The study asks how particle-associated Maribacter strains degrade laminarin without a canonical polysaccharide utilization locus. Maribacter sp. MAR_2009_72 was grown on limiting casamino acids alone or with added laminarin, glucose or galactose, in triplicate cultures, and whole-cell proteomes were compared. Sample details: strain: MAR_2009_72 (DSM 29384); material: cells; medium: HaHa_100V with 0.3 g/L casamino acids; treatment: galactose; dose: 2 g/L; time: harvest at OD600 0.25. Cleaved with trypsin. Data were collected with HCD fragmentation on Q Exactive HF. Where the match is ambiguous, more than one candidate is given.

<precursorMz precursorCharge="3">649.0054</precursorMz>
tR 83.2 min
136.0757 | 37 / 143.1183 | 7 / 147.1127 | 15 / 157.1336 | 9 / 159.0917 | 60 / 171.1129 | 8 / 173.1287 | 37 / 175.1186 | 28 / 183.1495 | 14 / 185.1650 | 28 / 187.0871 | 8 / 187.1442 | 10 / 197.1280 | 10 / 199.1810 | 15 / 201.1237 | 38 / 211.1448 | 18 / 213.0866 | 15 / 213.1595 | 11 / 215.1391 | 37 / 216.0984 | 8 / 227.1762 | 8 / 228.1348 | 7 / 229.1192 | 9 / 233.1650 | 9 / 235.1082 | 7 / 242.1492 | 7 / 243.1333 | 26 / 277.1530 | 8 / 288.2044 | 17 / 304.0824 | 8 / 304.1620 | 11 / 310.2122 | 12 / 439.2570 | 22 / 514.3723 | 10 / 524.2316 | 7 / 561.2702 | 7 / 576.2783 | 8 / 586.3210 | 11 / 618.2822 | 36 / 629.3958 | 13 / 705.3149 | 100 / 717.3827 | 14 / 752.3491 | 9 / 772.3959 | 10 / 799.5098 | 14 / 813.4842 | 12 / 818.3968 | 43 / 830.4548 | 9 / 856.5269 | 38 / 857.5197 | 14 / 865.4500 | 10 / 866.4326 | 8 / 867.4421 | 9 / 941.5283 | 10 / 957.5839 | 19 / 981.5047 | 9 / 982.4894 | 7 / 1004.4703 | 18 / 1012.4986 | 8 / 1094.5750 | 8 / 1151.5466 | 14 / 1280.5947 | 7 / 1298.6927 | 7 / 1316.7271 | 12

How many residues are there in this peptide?
The peptide has 16 residues.

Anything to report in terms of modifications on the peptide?
No modification to report.

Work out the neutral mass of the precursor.
The neutral mass is 1943.994 Da, from (m/z − 1.00728) × 3.

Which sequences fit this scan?
EILPLVEFWLSGQEER - 99%

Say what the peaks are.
{"175.1186": "y1", "304.1620": "y2", "561.2702": "y4", "618.2822": "y5", "705.3149": "y6", "818.3968": "y7", "1004.4703": "y8", "1151.5466": "y9", "576.2783": "y9^2+", "1280.5947": "y10", "243.1333": "b2", "941.5283": "b8", "215.1391": "a2", "310.2122": "int PLV", "439.2570": "int PLVE", "586.3210": "int PLVEF", "772.3959": "int PLVEFW", "159.0917": "immonium W"}

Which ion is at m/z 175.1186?
The ion observed at m/z 175.1186 is y1. It represents the last residue (R), charge 1+.